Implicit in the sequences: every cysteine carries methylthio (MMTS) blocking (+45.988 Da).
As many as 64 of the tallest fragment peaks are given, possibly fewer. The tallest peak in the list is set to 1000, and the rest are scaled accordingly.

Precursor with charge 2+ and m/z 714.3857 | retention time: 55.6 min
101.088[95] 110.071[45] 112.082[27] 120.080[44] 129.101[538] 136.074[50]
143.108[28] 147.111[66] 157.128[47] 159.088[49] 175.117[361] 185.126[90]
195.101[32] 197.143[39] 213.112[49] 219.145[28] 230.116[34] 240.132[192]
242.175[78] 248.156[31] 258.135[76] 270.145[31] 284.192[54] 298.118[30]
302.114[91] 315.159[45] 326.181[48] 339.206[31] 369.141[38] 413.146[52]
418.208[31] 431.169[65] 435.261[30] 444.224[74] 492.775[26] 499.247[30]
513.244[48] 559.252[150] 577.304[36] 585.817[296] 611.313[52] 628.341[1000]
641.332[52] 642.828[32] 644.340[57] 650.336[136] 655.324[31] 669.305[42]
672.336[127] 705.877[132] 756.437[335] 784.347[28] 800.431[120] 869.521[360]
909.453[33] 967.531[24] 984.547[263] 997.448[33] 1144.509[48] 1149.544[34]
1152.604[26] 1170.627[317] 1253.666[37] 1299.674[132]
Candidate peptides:
* KEWDLKPIQDR [near certain, 99%]
Molecular formula: C64H102N18O19
Theoretical neutral mass: 1426.7569 Da
Precursor mass error: -0.0 ppm
Bonds covered: 8 of 10
Protein: Multifunctional fusion protein (ALDH4A1, A0A1D5PXI1)
Species: Gallus gallus
Neutral mass: 1426.757 Da
Peak annotations:
101.088[95][unknown] 110.071[45][unknown] 112.082[27][unknown] 120.080[44][unknown] 129.101[538][unknown] 136.074[50][unknown]
143.108[28][unknown] 147.111[66][unknown] 157.128[47][unknown] 159.088[49][unknown] 175.117[361][y1] 185.126[90][unknown]
195.101[32][unknown] 197.143[39][unknown] 213.112[49][unknown] 219.145[28][unknown] 230.116[34][unknown] 240.132[192][b2-18]
242.175[78][unknown] 248.156[31][unknown] 258.135[76][unknown] 270.145[31][unknown] 284.192[54][unknown] 298.118[30][unknown]
302.114[91][internal WD] 315.159[45][unknown] 326.181[48][unknown] 339.206[31][unknown] 369.141[38][unknown] 413.146[52][unknown]
418.208[31][y3] 431.169[65][unknown] 435.261[30][y7(2+)] 444.224[74][b3] 492.775[26][y8(2+)] 499.247[30][unknown]
513.244[48][unknown] 559.252[150][b4] 577.304[36][y9-17(2+)] 585.817[296][y9(2+)] 611.313[52][y5-17] 628.341[1000][y5]
641.332[52][y10-18(2+)] 642.828[32][unknown] 644.340[57][a5] 650.336[136][y10(2+)] 655.324[31][unknown] 669.305[42][unknown]
672.336[127][b5] 705.877[132][precursor-17(2+)] 756.437[335][y6] 784.347[28][unknown] 800.431[120][b6] 869.521[360][y7]
909.453[33][unknown] 967.531[24][unknown] 984.547[263][y8] 997.448[33][unknown] 1144.509[48][unknown] 1149.544[34][unknown]
1152.604[26][unknown] 1170.627[317][y9] 1253.666[37][unknown] 1299.674[132][y10]

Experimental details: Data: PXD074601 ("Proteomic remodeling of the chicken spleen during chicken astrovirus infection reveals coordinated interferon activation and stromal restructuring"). In terms of species, the sample is from Gallus gallus. Recorded for this sample: strain: specific-pathogen-free White Leghorn; material: spleen; time: 4 days post-infection. Peptides were produced with trypsin as the protease. MS used: Q Exactive.